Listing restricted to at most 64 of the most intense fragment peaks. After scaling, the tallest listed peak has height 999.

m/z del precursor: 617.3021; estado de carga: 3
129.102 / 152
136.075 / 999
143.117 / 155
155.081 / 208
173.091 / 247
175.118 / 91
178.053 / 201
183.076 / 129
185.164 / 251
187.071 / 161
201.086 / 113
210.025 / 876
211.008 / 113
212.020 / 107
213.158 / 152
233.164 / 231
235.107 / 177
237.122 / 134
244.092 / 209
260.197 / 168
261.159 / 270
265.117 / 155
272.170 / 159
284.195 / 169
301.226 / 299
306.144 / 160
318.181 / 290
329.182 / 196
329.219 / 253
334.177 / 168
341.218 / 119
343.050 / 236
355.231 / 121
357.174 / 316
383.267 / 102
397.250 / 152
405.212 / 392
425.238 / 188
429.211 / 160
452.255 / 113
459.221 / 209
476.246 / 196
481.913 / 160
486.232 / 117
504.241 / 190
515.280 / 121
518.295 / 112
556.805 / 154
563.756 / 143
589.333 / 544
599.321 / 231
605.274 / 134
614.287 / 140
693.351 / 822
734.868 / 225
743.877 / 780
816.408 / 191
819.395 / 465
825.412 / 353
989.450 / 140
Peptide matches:
1. EAYTGSEWREMLHLK [99%]
Formula: C82H124N22O25S; Monoisotopic mass: 1848.8829 Da; Cleavages seen: 7 of 14; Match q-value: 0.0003; Precursor neutral mass: 1848.884 Da
Assignments:
y2 +LK 260.197
y3 +H 397.250
y8^2 556.805
y11^2 +GSE 693.351
y12^2 +T 743.877
y13^2 +Y 825.412
b2 +EA 201.086
b10^2 605.274
y1-18 129.102
y12-18^2 734.868
y13-18^2 816.408
b2-18 183.076
a2 173.091
immonium Y 136.075

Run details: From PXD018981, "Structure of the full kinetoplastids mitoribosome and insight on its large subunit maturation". Organisms in this study: Leishmania tarentolae and Trypanosoma cruzi cruzi. Digest: trypsin. Recorded on Q Exactive.